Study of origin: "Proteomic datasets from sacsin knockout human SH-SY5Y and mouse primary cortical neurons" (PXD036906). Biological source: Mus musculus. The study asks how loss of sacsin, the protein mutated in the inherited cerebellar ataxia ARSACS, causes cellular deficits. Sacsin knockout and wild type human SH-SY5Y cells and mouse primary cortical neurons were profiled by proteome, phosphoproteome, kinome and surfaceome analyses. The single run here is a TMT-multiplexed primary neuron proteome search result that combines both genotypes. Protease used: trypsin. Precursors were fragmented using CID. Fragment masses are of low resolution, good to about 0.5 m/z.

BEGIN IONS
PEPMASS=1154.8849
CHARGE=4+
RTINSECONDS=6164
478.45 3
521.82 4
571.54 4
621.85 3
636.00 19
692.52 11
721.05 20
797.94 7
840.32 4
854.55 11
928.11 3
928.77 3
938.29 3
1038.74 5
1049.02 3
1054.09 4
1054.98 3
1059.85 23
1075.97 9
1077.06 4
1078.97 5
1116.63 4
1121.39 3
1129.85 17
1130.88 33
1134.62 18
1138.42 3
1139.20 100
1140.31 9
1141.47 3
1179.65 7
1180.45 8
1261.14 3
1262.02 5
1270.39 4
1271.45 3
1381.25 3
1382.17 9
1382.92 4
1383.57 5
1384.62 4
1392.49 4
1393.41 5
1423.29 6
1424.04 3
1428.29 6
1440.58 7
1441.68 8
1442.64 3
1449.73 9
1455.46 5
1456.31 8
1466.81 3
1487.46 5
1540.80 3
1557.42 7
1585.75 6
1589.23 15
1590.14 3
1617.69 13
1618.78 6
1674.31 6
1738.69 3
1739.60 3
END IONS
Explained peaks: 478.45 = b5^2 | 521.82 = b6^2 | 571.54 = b7^2 | 636.00 = b8^2 | 692.52 = b9^2 | 721.05 = b10^2 | 854.55 = b13^2 or y15^2 | 928.11 = b14^2 | 1059.85 = y29^3 | 1075.97 = b27^3 | 1129.85 = y20^2 | 1179.65 = b19^2 | 1261.14 = y22^2 | 1382.17 = y25^2 | 1589.23 = y29^2 | 1617.69 = y30^2 | 1738.69 = y32^2
Best hit: [+229.1629]-TGK[+229.1629]PLSVELGPGIM[+15.9949]GAIFDGIQRPLSDISSQTQSIYIPR [90%]
Mods: a TMT 6/10/11-plex tag on the N-terminus, a TMT 6/10/11-plex tag on K3 and oxidation on M14
Elemental formula: C200[13C]8H341N51[15N]2O62S
Calculated monoisotopic mass: 4615.5089 Da
Mass error: +0.3 ppm
Matched intensity: 33%
Backbone bonds with an ion: 10 of 38
Source protein: V-type proton ATPase catalytic subunit A (Atp6v1a, P50516)
Position in protein: 82-120
Species: Mus musculus
Observed mass: 4615.510 Da